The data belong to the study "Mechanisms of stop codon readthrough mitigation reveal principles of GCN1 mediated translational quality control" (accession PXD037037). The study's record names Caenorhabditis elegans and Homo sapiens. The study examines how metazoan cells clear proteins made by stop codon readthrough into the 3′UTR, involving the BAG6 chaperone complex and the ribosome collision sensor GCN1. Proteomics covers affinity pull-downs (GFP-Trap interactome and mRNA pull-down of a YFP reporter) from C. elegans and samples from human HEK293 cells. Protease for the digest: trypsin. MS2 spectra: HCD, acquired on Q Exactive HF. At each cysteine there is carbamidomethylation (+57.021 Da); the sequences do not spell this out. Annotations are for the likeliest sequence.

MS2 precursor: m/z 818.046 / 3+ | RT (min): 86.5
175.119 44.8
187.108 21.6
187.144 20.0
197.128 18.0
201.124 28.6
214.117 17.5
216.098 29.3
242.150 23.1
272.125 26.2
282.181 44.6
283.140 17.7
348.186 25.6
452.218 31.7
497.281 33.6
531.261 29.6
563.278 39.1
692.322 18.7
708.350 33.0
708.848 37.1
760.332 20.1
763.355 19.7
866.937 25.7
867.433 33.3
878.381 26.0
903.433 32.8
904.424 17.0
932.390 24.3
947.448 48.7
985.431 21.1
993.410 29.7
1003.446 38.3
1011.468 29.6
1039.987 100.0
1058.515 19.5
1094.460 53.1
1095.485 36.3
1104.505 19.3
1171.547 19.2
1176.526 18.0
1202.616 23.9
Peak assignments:
y10 1094.460
y5 563.278
b11 1003.446
y9 993.410
int TGG 216.098
y8 878.381
y3 348.186
b10 932.390
b11-H2O 985.431
a2 187.144
y7 763.355
y6 692.322
b2-H2O 197.128
Shortlist: {"ITGGGNTSDEAIQLTDDAESQNSK as its M+1 isotope": "90%"}
Formula: C97H159N29O45
Monoisotopic mass: 2450.1045 Da
Bonds covered: 9 of 23
Observed mass: 2451.116 Da (M+1 peak)
Stretches of unproven order: I1-E10, I12-L14, S20-Q21, N22-K24